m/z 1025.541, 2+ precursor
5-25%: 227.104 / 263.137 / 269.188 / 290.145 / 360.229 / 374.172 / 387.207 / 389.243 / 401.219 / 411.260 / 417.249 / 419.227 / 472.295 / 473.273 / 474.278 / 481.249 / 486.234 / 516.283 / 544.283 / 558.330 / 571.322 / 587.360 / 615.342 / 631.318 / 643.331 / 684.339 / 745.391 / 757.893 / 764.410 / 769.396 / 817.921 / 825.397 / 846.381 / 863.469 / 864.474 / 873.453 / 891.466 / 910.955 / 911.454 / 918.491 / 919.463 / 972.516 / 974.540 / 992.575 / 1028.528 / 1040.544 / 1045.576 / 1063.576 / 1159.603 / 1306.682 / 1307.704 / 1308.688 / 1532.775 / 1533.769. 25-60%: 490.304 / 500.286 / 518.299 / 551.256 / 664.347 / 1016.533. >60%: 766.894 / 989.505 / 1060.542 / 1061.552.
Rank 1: VLFGTPEFVAPEVINFDR [firm, 99%]
Molecular formula: C97H144N22O27 | Calculated mass: 2049.0571 Da | Explained intensity: 74% | Cleavages seen: 12 of 17 | Precursor neutral mass: 2049.067 Da
Fragment ions: [(989.505, "y8"), (1061.552, "b10"), (1060.542, "y9"), (766.894, "y13^2"), (518.299, "b5"), (500.286, "b5-H2O"), (1016.533, "precursor-H2O^2"), (490.304, "a5"), (664.347, "y5"), (551.256, "y4"), (1159.603, "y10"), (919.463, "y16^2"), (1533.769, "y13+i"), (745.391, "y6-H2O"), (374.172, "int. PEF"), (1532.775, "y13"), (891.466, "b8"), (873.453, "b8-H2O"), (360.229, "b3"), (1306.682, "y11"), (615.342, "b6"), (419.227, "int. LFGT"), (911.454, "y16-NH3^2+i"), (227.104, "int. PE"), (587.360, "a6"), (417.249, "b4"), (863.469, "a8"), (290.145, "y2"), (972.516, "b9-H2O"), (910.955, "y16-NH3^2"), (757.893, "y13-H2O^2")]

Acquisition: The sample was sourced from Adineta vaga. The sample: material: whole animal soluble protein extract. Proteolysis was carried out with trypsin. The spectra were recorded on timsTOF Pro.